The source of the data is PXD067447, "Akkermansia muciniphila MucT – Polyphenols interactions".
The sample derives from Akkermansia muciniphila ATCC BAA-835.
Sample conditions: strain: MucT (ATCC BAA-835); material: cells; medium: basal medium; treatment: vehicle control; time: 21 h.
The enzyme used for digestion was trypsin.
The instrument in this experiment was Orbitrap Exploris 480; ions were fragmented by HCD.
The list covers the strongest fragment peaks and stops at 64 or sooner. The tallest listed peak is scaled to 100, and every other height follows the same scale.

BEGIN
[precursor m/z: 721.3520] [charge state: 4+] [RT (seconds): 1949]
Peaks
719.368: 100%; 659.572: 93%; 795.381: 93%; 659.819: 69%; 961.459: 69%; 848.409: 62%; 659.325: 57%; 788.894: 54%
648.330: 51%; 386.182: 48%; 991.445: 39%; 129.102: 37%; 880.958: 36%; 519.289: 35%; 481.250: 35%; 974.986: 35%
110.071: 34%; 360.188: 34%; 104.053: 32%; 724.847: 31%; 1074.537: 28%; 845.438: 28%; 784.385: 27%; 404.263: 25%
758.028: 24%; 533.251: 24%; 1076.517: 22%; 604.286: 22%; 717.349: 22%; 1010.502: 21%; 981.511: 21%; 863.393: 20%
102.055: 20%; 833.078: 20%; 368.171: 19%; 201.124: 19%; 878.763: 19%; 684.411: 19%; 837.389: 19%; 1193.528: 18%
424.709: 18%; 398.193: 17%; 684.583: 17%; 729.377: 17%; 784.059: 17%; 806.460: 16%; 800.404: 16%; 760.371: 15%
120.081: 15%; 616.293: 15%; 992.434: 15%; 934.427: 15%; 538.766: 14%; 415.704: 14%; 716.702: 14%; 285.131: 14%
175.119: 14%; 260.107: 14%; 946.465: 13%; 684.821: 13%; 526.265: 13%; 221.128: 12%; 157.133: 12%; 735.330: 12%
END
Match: FTHFAMGAAGMALKDSGLDLEAEDKTR, probability 99%
Modified residues: none; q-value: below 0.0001; Species: Akkermansia muciniphila; Observed mass: 2881.379 Da; Order not shown by the fragments: G7-A8, D15-L18, K25-T26
Peak labels: [(102.055, "imm. E"), (104.053, "imm. M"), (110.071, "imm. H"), (120.081, "imm. F"), (175.119, "y1"), (221.128, "a2"), (260.107, "internal AMG"), (360.188, "y6²⁺"), (368.171, "b6²⁺"), (386.182, "b3"), (404.263, "y3"), (415.704, "y7-H2O²⁺"), (424.709, "y7²⁺"), (481.250, "y8²⁺"), (519.289, "y4"), (526.265, "y14³⁺"), (533.251, "b4"), (538.766, "y9²⁺"), (604.286, "b5"), (648.330, "y5"), (659.325, "y25⁴⁺"), (659.572, "y25⁴⁺ iso1"), (659.819, "y25⁴⁺ iso2"), (684.583, "y26⁴⁺"), (716.702, "y21³⁺"), (719.368, "y6"), (724.847, "y13²⁺"), (735.330, "b6"), (760.371, "y22³⁺"), (784.059, "y23³⁺"), (788.894, "y14²⁺"), (833.078, "y24³⁺"), (845.438, "y15²⁺"), (848.409, "y7"), (863.393, "b8"), (878.763, "y25³⁺"), (880.958, "y16²⁺"), (934.427, "b9"), (946.465, "y17²⁺"), (961.459, "b19²⁺"), (974.986, "y18²⁺"), (991.445, "b10"), (1010.502, "y19²⁺"), (1074.537, "y21²⁺"), (1076.517, "y9"), (1193.528, "b12")]